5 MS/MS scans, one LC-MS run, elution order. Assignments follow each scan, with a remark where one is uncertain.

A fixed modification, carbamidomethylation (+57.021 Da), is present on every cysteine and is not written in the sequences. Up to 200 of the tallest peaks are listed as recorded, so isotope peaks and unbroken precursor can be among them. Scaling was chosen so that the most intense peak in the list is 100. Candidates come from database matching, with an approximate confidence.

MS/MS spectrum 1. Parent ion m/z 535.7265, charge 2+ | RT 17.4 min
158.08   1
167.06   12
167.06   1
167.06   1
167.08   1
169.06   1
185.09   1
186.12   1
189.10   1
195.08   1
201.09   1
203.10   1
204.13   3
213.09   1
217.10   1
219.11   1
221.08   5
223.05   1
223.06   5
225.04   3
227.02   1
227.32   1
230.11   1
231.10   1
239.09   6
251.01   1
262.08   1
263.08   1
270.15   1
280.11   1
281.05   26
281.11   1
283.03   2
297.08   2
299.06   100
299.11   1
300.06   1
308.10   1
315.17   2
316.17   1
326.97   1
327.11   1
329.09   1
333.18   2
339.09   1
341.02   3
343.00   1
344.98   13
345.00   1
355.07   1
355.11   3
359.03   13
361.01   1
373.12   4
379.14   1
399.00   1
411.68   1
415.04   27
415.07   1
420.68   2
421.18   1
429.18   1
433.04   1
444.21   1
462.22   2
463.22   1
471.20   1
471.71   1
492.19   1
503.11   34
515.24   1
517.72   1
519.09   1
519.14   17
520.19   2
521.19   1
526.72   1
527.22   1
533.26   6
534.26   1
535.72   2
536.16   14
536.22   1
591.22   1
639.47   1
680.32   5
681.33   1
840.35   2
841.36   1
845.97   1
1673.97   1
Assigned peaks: y2-H2O = 186.12 | a2 = 203.10 | y2 = 204.13 | b2-H2O = 213.09 | b2 = 231.10 | y3-H2O = 315.17 | y3-H2O isotope = 316.17 | y3 = 333.18 | b3-H2O = 373.12 | y7-H2O++ = 411.68 | y7++ = 420.68 | y7++ isotope = 421.18 | y4-H2O = 444.21 | y4 = 462.22 | y4 isotope = 463.22 | y8++ = 471.20 | y8++ isotope = 471.71 | y5-H2O = 515.24 | b4-H2O = 520.19 | b4-H2O isotope = 521.19 | p-H2O++ = 526.72 | p-H2O++ isotope = 527.22 | y5 = 533.26 | y5 isotope = 534.26 | p++ = 535.72 | p++ isotope = 536.22 | b5-H2O = 591.22 | y6 = 680.32 | y6 isotope = 681.33 | y7 = 840.35 | y7 isotope = 841.36
Ranked matches:
#1 ETCFAEEGK [90%]
Modified residues: only the fixed ones
Error: -0.2 ppm

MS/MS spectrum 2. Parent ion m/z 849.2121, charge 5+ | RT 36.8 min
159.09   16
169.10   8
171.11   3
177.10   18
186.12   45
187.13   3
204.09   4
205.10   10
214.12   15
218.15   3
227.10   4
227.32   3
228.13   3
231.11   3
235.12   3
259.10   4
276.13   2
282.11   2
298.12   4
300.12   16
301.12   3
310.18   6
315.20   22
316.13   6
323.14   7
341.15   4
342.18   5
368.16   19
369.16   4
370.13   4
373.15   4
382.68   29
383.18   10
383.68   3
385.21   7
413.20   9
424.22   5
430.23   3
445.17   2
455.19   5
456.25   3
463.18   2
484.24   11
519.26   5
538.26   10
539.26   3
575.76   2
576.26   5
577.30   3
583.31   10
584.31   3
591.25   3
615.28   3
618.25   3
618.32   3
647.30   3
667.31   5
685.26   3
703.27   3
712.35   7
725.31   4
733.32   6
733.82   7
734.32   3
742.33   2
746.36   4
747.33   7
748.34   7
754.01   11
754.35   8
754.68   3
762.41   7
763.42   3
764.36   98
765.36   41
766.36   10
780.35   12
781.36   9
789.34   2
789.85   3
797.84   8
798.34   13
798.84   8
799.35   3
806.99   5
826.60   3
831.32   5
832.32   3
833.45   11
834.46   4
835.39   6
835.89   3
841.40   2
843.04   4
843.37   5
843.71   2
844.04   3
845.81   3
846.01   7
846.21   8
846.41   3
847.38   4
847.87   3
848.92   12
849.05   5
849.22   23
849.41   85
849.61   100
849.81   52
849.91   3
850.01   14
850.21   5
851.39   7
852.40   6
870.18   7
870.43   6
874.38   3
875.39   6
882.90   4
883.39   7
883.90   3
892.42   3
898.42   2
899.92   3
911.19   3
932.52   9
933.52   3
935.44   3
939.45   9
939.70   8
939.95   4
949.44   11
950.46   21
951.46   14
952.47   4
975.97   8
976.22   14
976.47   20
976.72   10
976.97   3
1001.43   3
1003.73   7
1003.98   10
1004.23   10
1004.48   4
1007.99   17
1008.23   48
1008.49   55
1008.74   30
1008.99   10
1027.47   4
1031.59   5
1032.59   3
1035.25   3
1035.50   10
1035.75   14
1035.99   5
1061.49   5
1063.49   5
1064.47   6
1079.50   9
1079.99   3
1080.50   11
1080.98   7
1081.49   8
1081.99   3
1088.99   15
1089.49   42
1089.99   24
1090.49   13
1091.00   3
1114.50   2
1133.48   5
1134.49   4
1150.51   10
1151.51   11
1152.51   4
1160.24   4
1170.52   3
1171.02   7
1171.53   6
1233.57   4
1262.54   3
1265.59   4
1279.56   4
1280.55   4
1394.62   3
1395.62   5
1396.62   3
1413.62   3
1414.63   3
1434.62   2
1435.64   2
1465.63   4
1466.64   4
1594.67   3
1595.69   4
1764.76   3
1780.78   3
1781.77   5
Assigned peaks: a2 = 186.12 | a2 isotope = 187.13 | b2 = 214.12 | y2 = 218.15 | y3 = 315.20 | b3 = 342.18 | y4-NH3 = 413.20 | y4 = 430.23 | y5 = 577.30 | y7 = 762.41 | y7 isotope = 763.42 | y8 = 833.45 | y8 isotope = 834.46 | p-NH3^5 = 845.81 | p-NH3^5 isotope = 846.01 | p-NH3^5 2nd isotope = 846.21 | p-NH3^5 3rd isotope = 846.41 | p^5 = 849.22 | p^5 isotope = 849.41 | p^5 2nd isotope = 849.61 | p^5 3rd isotope = 849.81 | b22+++ = 874.38 | y9 = 932.52 | y9 isotope = 933.52 | y10 = 1031.59 | y10 isotope = 1032.59 | b10-H2O = 1170.52
Ranked matches:
#1 NVQFNYPHTSVTDVTQNNFHNYFGGSEIVVAGKFDPAK [60%]

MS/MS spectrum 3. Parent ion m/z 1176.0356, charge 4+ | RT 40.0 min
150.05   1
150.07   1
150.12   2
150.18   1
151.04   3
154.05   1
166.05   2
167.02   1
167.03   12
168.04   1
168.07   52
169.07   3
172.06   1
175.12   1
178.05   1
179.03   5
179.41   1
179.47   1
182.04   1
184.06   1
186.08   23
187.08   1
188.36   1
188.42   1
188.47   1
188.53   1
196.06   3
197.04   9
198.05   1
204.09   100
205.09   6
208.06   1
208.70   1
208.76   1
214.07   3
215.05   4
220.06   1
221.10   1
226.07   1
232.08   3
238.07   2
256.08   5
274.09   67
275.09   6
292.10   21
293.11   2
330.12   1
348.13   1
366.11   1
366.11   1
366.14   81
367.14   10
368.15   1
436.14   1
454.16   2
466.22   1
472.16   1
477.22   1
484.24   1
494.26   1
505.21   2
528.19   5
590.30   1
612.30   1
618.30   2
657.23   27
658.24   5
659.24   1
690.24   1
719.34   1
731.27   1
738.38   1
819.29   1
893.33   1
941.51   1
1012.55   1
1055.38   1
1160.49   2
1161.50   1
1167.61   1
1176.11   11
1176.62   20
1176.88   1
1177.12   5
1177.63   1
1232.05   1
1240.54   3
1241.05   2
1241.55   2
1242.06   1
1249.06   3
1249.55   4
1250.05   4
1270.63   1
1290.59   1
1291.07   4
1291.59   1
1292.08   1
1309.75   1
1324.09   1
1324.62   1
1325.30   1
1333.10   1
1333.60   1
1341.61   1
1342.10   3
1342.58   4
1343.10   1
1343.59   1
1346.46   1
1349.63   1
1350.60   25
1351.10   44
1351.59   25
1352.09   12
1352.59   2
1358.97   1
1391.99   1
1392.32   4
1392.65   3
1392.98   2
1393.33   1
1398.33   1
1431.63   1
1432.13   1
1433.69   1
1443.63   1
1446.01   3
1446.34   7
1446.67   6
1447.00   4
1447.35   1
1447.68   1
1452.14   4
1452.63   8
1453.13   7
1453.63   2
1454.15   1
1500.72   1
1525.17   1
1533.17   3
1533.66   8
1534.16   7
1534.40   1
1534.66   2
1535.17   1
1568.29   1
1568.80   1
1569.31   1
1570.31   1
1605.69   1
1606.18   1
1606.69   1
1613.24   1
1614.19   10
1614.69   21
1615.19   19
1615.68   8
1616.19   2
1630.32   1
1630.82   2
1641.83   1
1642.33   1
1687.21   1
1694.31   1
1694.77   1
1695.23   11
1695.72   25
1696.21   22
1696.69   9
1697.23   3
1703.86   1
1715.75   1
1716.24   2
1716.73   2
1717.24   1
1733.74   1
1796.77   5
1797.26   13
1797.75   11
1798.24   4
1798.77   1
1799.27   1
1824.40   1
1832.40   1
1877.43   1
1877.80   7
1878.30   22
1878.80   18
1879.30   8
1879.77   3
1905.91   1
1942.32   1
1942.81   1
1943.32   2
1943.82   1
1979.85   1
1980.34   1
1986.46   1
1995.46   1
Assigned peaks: -
Ranked matches: unidentified

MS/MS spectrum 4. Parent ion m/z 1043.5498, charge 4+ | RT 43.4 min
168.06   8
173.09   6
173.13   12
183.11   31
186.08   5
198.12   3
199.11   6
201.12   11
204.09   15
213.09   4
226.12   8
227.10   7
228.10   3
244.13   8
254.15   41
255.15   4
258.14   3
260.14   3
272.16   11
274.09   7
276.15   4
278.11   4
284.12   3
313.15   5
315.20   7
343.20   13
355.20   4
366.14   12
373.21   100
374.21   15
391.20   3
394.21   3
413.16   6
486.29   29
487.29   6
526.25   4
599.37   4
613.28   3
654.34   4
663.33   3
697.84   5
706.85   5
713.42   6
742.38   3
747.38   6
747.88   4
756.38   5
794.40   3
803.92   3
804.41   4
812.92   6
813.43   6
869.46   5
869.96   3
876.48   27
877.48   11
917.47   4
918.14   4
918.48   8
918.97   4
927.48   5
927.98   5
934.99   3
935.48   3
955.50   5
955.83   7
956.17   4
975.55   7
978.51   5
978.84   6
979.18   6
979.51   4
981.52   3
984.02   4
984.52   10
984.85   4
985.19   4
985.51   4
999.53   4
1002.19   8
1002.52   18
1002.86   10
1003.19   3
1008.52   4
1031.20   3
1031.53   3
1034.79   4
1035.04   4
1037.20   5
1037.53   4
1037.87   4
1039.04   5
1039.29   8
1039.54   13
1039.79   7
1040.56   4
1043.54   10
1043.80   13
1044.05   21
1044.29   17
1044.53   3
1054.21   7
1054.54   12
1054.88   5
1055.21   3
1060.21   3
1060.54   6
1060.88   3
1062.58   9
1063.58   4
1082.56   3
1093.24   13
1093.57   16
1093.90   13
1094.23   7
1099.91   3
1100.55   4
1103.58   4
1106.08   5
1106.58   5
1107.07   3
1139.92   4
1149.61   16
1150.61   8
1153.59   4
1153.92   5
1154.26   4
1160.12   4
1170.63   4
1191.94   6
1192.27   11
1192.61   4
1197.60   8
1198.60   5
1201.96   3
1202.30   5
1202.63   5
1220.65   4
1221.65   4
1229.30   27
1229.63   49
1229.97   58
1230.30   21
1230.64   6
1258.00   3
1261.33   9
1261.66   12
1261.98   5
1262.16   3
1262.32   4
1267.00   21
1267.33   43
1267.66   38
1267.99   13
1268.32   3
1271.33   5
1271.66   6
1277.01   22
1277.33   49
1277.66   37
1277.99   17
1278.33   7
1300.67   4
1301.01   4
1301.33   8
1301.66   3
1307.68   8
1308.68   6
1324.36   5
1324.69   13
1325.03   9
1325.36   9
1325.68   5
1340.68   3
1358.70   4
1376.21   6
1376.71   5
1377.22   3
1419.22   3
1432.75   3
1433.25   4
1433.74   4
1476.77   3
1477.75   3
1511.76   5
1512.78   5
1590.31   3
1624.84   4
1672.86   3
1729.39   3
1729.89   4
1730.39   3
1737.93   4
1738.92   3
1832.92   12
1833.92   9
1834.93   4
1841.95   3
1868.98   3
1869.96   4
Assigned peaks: int(TA) = 173.09 | a2 = 173.13 | b2-H2O = 183.11 | int(PQ-CO) = 198.12 | int(PE-CO) = 199.11 | b2 = 201.12 | int(PD) = 213.09 | int(PQ) = 226.12 | int(PE) = 227.10 | int(TAA) = 244.13 | b3-H2O = 254.15 | b3-H2O isotope = 255.15 | y2-H2O = 258.14 | int(MK) = 260.14 | b3 = 272.16 | y2 = 276.15 | int(YN) = 278.11 | int(PDA) = 284.12 | int(PQS) = 313.15 | a4 = 315.20 | b4 = 343.20 | y3-H2O = 355.20 | y3 = 373.21 | y3 isotope = 374.21 | int(YNL) = 391.20 | int(PDAE) = 413.16 | y4 = 486.29 | y4 isotope = 487.29 | int(PDAEL) = 526.25 | y5 = 599.37 | int(PDAELS) = 613.28 | y12++ = 654.34 | y6 = 713.42 | y7 = 876.48 | y7 isotope = 877.48 | b18-H2O++ = 918.48 | b18++ = 927.48 | b18++ isotope = 927.98 | b27+++ = 955.50 | b27+++ isotope = 955.83 | b27+++ 2nd isotope = 956.17 | y8 = 975.55 | b19++ = 984.02 | b28+++ = 984.52 | b28+++ isotope = 984.85 | b28+++ 2nd isotope = 985.19 | b30+++ = 1037.20 | b30+++ isotope = 1037.53 | b30+++ 2nd isotope = 1037.87 | p-H2O++++ = 1039.04 | p-NH3++++ = 1039.29 | p-NH3++++ isotope = 1039.54 | p++++ = 1043.54 | p++++ isotope = 1043.80 | p++++ 2nd isotope = 1044.05 | p++++ 3rd isotope = 1044.29 | y9 = 1062.58 | y9 isotope = 1063.58 | b21++ = 1106.08 | b21++ isotope = 1106.58 | b21++ 2nd isotope = 1107.07 | y31+++ = 1139.92 | y10 = 1149.61 | y10 isotope = 1150.61 | b33+++ = 1153.59 | b33+++ isotope = 1153.92 | b33+++ 2nd isotope = 1154.26 | y33+++ = 1201.96 | y33+++ isotope = 1202.30 | y33+++ 2nd isotope = 1202.63 | y11 = 1220.65 | y11 isotope = 1221.65 | b35+++ = 1229.30 | b35+++ isotope = 1229.63 | b35+++ 2nd isotope = 1229.97 | b35+++ 3rd isotope = 1230.30 | b36+++ = 1267.00 | b36+++ isotope = 1267.33 | b36+++ 2nd isotope = 1267.66 | b36+++ 3rd isotope = 1267.99 | y35+++ = 1277.01 | y35+++ isotope = 1277.33 | y35+++ 2nd isotope = 1277.66 | y35+++ 3rd isotope = 1277.99 | y36+++ = 1300.67 | y36+++ isotope = 1301.01 | y36+++ 2nd isotope = 1301.33 | y36+++ 3rd isotope = 1301.66 | y12 = 1307.68 | y12 isotope = 1308.68 | y37+++ = 1324.36 | y37+++ isotope = 1324.69 | y37+++ 2nd isotope = 1325.03 | y37+++ 3rd isotope = 1325.36 | b26++ = 1376.21 | b26++ isotope = 1376.71 | b27++ = 1432.75 | b27++ isotope = 1433.25 | b27++ 2nd isotope = 1433.74 | b31-NH3++ = 1590.31 | y17 = 1832.92 | y17 isotope = 1833.92 | y17 2nd isotope = 1834.93
Ranked matches:
#1 VTAAPQSVCALRAVDQSVLLMKPDAELSASSVYNLLPEK [99%]
Modified residues: only the fixed ones
Error: -0.1 ppm

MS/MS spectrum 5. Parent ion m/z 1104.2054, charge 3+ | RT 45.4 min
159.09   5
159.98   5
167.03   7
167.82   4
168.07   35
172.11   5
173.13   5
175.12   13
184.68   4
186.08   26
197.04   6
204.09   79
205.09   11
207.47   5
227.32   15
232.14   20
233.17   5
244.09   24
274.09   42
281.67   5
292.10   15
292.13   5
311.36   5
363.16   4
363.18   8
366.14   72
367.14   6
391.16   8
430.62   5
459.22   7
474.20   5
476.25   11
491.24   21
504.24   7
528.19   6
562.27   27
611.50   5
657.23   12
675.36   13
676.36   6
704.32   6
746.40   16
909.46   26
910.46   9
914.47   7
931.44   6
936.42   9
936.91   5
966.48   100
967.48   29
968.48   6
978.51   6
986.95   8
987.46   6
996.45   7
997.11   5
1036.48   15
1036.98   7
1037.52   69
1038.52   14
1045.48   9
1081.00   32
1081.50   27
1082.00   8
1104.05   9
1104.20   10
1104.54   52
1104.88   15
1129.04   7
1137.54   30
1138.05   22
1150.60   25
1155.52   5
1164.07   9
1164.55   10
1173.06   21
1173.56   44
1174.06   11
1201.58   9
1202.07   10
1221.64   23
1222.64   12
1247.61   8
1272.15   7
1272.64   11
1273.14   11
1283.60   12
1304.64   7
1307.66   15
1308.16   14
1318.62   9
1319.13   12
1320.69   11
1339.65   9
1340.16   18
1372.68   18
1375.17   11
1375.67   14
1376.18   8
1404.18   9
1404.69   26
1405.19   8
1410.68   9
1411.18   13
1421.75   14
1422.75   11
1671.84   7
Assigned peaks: y1 = 175.12 | y2 = 232.14 | b3 = 244.09 | int(AGY) = 292.13 | a4 = 363.16 | y3 = 363.18 | b4 = 391.16 | a5 = 476.25 | y4 = 491.24 | b5 = 504.24 | y5 = 562.27 | y6 = 675.36 | y6 isotope = 676.36 | b7 = 704.32 | y7 = 746.40 | y8 = 909.46 | y8 isotope = 910.46 | y17++ = 914.47 | b16-H2O++ = 936.42 | y9 = 966.48 | y9 isotope = 967.48 | y9 2nd isotope = 968.48 | y18++ = 978.51 | b17-H2O++ = 986.95 | b18-H2O++ = 1036.48 | b18-H2O++ isotope = 1036.98 | y10 = 1037.52 | y10 isotope = 1038.52 | b18++ = 1045.48 | b19++ = 1081.00 | b19++ isotope = 1081.50 | b19++ 2nd isotope = 1082.00 | p+++ = 1104.20 | b20-NH3++ = 1129.04 | b20++ = 1137.54 | b20++ isotope = 1138.05 | y11 = 1150.60 | b21-H2O++ = 1164.07 | b21++ = 1173.06 | b21++ isotope = 1173.56 | b21++ 2nd isotope = 1174.06 | b22++ = 1201.58 | y12 = 1221.64 | y12 isotope = 1222.64 | y24-CH4SO++ = 1307.66 | y24-CH4SO++ isotope = 1308.16 | b24++ = 1318.62 | b24++ isotope = 1319.13 | y13 = 1320.69 | y24++ = 1339.65 | y24++ isotope = 1340.16 | b25++ = 1375.17 | b25++ isotope = 1375.67 | b25++ 2nd isotope = 1376.18 | y25++ = 1404.18 | y25++ isotope = 1404.69 | y25++ 2nd isotope = 1405.19 | b26++ = 1410.68 | b26++ isotope = 1411.18 | y14 = 1421.75 | y14 isotope = 1422.75 | y16 = 1671.84
Ranked matches:
#1 AGDFLEANYM(ox)NLQRSYTVAIAGYALAQMGR [99%]
Modified residues: oxidation on M10
Error: +1.0 ppm

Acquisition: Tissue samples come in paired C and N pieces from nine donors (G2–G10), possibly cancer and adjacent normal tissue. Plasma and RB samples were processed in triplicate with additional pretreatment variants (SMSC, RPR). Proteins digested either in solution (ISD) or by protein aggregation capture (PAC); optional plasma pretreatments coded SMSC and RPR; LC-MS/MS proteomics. Sample details: material: plasma. Proteins were subjected to digestion with trypsin. Fragmentation used: HCD.